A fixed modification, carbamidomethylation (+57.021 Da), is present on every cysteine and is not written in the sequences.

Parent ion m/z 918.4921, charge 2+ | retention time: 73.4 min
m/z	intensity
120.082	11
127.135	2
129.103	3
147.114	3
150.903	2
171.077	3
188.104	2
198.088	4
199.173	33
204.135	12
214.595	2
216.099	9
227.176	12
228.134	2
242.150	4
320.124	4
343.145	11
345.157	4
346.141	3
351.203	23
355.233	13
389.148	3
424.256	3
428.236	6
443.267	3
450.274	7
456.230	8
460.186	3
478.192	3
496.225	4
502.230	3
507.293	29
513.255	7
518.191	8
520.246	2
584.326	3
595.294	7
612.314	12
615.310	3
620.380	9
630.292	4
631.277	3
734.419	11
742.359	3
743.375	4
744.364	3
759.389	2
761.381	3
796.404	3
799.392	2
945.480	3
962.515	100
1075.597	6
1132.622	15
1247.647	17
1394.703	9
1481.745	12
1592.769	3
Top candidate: LIQSFDGLPMNIGVFGK
Est. probability: 0.99
Monoisotopic mass: 1834.9651 Da; Mass error: +2.5 ppm; Backbone bonds with an ion: 14 of 16; Protein: Urease subunit alpha 1 (ureC1, Q93T81); Protein's organism: Brucella abortus; Stretches of unproven order: P9-M10
Peaks accounted for:
120.082	11	Imm-F
127.135	2	?
129.103	3	y1-H2O
147.114	3	y1
150.903	2	?
171.077	3	?
188.104	2	internal QS-CO
198.088	4	internal QS-H2O
199.173	33	?
204.135	12	y2
214.595	2	?
216.099	9	internal QS
227.176	12	b2
228.134	2	internal NI
242.150	4	internal IQ
320.124	4	internal FDG
343.145	11	internal PMN
345.157	4	?
346.141	3	?
351.203	23	y3
355.233	13	b3
389.148	3	?
424.256	3	b4-H2O
428.236	6	?
443.267	3	?
450.274	7	y4
456.230	8	internal LPMN
460.186	3	?
478.192	3	internal QSFD
496.225	4	?
502.230	3	?
507.293	29	y5
513.255	7	?
518.191	8	?
520.246	2	?
584.326	3	?
595.294	7	?
612.314	12	internal PMNIGV
615.310	3	?
620.380	9	y6
630.292	4	?
631.277	3	?
734.419	11	y7
742.359	3	?
743.375	4	b7-H2O
744.364	3	b7-NH3
759.389	2	?
761.381	3	b7
796.404	3	y15-H2O^2
799.392	2	?
945.480	3	y9-NH3
962.515	100	y9
1075.597	6	y10
1132.622	15	y11
1247.647	17	y12
1394.703	9	y13
1481.745	12	y14
1592.769	3	y15-NH3

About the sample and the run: Sample from Brucella abortus. Sample conditions: strain: 104-M; material: cells. Protease for the digest: trypsin. Which instrument? Q Exactive.